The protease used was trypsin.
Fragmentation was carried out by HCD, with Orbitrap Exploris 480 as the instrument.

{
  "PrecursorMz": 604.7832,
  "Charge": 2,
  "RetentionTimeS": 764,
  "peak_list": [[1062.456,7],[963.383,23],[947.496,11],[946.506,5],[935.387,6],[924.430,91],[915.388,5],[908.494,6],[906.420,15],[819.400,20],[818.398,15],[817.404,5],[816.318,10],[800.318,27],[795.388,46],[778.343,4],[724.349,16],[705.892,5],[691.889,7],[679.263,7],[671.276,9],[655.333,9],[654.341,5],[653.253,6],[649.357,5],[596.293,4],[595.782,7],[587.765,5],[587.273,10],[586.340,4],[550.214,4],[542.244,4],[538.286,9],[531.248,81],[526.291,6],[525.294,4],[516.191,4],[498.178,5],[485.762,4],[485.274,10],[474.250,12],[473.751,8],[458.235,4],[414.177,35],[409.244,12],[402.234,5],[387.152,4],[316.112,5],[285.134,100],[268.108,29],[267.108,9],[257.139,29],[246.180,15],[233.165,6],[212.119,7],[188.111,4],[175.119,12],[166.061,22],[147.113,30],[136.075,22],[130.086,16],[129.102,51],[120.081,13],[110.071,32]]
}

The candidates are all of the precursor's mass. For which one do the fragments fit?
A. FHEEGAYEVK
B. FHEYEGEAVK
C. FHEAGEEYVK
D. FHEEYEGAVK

The peptide is FHEAGEEYVK (C).

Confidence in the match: secure
Marked peaks:
* 110.071 = imm H
* 120.081 = imm F
* 129.102 = y1-H2O
* 130.086 = y1-NH3
* 136.075 = imm Y
* 147.113 = y1
* 246.180 = y2
* 257.139 = a2
* 267.108 = int(HE)
* 285.134 = b2
* 316.112 = int(GEE)
* 387.152 = int(EAGE)
* 409.244 = y3
* 414.177 = b3
* 531.248 = y9^2+
* 538.286 = y4
* 595.782 = precursor-H2O^2+
* 671.276 = b6
* 724.349 = y6
* 795.388 = y7
* 800.318 = b7
* 906.420 = y8-H2O
* 924.430 = y8
* 935.387 = a8
* 963.383 = b8
* 1062.456 = b9